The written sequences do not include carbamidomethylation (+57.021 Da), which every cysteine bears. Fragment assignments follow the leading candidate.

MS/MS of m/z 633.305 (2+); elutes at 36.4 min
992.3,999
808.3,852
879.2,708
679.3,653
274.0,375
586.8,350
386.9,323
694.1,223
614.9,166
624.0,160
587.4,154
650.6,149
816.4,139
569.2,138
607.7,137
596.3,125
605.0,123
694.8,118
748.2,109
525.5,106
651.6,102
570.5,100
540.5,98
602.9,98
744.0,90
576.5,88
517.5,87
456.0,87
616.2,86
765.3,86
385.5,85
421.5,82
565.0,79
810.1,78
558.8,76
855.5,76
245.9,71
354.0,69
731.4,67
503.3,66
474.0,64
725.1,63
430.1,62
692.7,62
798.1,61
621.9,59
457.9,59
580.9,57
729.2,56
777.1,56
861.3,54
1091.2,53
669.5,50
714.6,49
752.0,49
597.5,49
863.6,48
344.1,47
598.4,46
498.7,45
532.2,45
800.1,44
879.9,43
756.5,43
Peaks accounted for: 245.9 a2; 274.0 b2; 386.9 b3; 430.1 a4; 569.2 b5-H2O; 576.5 y9 2+; 587.4 b5; 679.3 y5; 808.3 y6; 861.3 y7-H2O; 879.2 y7; 992.3 y8; 1091.2 b9
Possible peptides:
  ICLAEPEMFR [secure]
Formula: C55H88N14O16S2; Calculated monoisotopic mass: 1264.5944 Da; Explained intensity: 50%; Cleavages seen: 6 of 9; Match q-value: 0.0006; Protein: Phosphoenolpyruvate-protein phosphotransferase (C8U37_10192, A0A2T5IR09); Residues: 364-373; Taxon: Trichococcus patagoniensis; Measured neutral mass: 1264.595 Da; Order not fixed by the main ion series: P6-F9

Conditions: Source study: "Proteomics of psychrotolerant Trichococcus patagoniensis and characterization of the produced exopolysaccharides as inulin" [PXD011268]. Sample: Trichococcus patagoniensis. Enzyme: trypsin. Acquisition details: instrument LTQ Orbitrap, fragmentation CID. Expect fragment mass errors of up to 0.5 m/z.